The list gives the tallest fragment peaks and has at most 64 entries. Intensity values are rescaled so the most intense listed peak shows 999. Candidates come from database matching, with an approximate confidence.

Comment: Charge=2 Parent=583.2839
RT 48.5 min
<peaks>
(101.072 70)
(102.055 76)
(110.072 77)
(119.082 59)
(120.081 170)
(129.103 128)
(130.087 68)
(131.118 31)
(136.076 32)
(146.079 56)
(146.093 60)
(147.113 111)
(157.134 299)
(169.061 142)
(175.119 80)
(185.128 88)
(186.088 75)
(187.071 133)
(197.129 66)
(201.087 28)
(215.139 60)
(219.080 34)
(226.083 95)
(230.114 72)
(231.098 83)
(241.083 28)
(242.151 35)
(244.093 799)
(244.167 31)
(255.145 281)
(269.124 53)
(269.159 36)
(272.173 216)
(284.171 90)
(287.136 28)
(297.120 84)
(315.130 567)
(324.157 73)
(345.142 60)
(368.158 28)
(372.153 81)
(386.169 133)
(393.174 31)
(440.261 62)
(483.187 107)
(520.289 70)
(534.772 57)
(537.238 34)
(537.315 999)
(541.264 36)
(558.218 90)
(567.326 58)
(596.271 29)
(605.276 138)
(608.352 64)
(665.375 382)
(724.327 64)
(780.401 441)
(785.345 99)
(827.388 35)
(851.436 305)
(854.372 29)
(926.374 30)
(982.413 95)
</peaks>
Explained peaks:
  102.055 a1
  169.061 b2-H2O
  175.119 y1
  186.088 internal GGA
  187.071 b2
  226.083 b3-H2O
  244.093 b3
  255.145 y2-NH3
  272.173 y2
  287.136 a4
  297.120 b4-H2O
  315.130 b4
  368.158 b5-H2O
  386.169 b5
  440.261 y4
  483.187 b6-H2O
  520.289 y5-NH3
  537.315 y5
  558.218 b7
  608.352 y6
  665.375 y7
  780.401 y8
  851.436 y9
Interpretation: (ac)-SGGAADGAPPAPR (99%)
Mods: acetylation on the N-terminus
Chemical formula: C48H76N16O18
Calculated monoisotopic mass: 1164.5523 Da
Precursor error: +0.8 ppm
Matched intensity: 65%
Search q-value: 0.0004
From protein: non-specific serine/threonine protein kinase (WNK1, A0A8V0YF83)
Species: Gallus gallus

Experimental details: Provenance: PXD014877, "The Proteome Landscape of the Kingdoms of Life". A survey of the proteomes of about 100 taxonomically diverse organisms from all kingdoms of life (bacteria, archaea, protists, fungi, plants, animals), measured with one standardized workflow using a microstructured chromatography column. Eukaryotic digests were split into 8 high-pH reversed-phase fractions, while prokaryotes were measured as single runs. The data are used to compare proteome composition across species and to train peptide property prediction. The sample: organism: Gallus gallus; fraction: high-pH fraction 7. Digestion of the proteins employed trypsin. Tandem mass spectra were obtained on Q Exactive by means of HCD fragmentation.